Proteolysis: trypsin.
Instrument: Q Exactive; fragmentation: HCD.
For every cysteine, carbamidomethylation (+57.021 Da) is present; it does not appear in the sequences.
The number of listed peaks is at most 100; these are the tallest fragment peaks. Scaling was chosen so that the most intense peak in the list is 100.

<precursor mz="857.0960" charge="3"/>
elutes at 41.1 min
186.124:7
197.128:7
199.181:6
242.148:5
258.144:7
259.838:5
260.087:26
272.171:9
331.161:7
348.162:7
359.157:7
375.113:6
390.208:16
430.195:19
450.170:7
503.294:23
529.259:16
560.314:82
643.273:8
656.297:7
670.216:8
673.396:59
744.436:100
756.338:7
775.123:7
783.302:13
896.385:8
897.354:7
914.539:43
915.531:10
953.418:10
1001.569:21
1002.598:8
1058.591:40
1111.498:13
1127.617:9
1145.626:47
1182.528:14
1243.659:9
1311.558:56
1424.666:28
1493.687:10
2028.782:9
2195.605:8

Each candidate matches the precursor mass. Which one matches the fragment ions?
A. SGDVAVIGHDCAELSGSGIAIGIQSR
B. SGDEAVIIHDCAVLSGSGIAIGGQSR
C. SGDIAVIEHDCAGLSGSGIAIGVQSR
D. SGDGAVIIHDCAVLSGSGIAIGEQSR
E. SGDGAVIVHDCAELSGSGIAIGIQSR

SGDVAVIGHDCAELSGSGIAIGIQSR, labeled A. Matched ions (b and y): 19 for A, 2 for B, 2 for C, 2 for D and 16 for E.

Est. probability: 0.99
Fragment assignments: 242.15 (int IQ), 258.14 (int LSG), 260.09 (b3), 331.16 (a4), 359.16 (b4), 390.21 (y3), 430.20 (b5), 503.29 (y4), 529.26 (b6), 560.31 (y5), 656.30 (b13^2), 673.40 (y6), 744.44 (y7), 756.34 (b15^2), 914.54 (y9), 1001.57 (y10), 1058.59 (y11), 1111.50 (b11), 1127.62 (y12-H2O), 1145.63 (y12), 1182.53 (b12), 1311.56 (b13), 1424.67 (b14), 1493.69 (b15-H2O)